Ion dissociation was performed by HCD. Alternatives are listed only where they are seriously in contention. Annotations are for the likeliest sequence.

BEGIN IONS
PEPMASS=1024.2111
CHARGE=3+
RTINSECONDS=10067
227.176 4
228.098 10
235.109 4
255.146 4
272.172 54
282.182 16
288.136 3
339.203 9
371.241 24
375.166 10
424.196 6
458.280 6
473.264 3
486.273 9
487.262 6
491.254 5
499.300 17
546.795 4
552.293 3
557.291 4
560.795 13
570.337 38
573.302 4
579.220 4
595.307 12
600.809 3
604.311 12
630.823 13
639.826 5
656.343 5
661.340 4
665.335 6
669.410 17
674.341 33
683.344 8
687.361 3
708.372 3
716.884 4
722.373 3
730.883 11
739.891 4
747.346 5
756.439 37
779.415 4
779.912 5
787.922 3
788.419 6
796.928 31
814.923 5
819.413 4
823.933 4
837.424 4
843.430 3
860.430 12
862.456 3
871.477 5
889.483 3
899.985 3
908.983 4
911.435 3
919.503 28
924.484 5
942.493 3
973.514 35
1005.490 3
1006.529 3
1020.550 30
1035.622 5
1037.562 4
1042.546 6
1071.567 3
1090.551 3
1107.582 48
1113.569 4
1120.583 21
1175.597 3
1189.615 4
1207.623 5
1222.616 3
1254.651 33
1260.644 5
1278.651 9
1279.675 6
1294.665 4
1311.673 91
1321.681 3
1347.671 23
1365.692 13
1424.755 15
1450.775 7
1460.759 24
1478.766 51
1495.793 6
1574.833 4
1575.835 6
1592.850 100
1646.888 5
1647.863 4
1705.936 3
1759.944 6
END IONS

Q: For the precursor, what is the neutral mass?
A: 3069.611 Da [(m/z − 1.00728) × 3].

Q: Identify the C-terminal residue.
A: Arginine, symbol R.

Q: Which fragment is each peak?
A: 272.172 is y2, 371.241 is y3, 499.300 is y4, 570.337 is y5, 669.410 is y6, 756.439 is y7, 919.503 is y8, 1020.550 is y9, 1107.582 is y10, 1254.651 is y11, 1311.673 is y12, 656.343 is y12(2+), 1424.755 is y13, 1495.793 is y14, 1592.850 is y15, 796.928 is y15(2+), 1705.936 is y16, 424.196 is b4, 747.346 is b7, 860.430 is b8, 973.514 is b9, 487.262 is b9(2+), 1120.583 is b10, 560.795 is b10(2+), 1207.623 is b11, 604.311 is b11(2+), 1278.651 is b12, 639.826 is b12(2+), 1365.692 is b13, 683.344 is b13(2+), 1478.766 is b14, 739.891 is b14(2+), 1575.835 is b15, 788.419 is b15(2+), 823.933 is b16(2+), 1759.944 is b17, 908.983 is b18(2+), 255.146 is y2-NH3, 1090.551 is y10-NH3, 1574.833 is y15-H2O, 787.922 is y15-H2O(2+), 1189.615 is b11-H2O, 595.307 is b11-H2O(2+), 1260.644 is b12-H2O, 630.823 is b12-H2O(2+), 1347.671 is b13-H2O, 674.341 is b13-H2O(2+), 1460.759 is b14-H2O, 730.883 is b14-H2O(2+), 779.415 is b15-H2O(2+), 814.923 is b16-H2O(2+), 871.477 is b17-H2O(2+), 899.985 is b18-H2O(2+), 1450.775 is a14, 227.176 is internal LL, 235.109 is internal FS, 282.182 is internal LPA, 339.203 is internal PALG, 486.273 is internal PALGF, 573.302 is internal PALGFS, 779.912 is b15-H2O(2+) M+1

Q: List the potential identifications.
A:
#1 SQAHPPELLFSASLPALGFSTYSVAQVPR | 0.99

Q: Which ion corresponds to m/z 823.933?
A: The peak at m/z 823.933 is the ion b16(2+), which here means the first 16 residues (SQAHPPELLFSASLPA), charge 2+.

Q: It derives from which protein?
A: Lysosomal alpha-mannosidase (MAN2B1, O00754), residues 557 to 585.

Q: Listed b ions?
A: b4, b7, b8, b9, b10, b11, b12, b13, b14, b15, b16, b17 and b18.

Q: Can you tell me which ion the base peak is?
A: The peak at m/z 1592.850 comes from y15, that is, the last 15 residues (PALGFSTYSVAQVPR), charge 1+.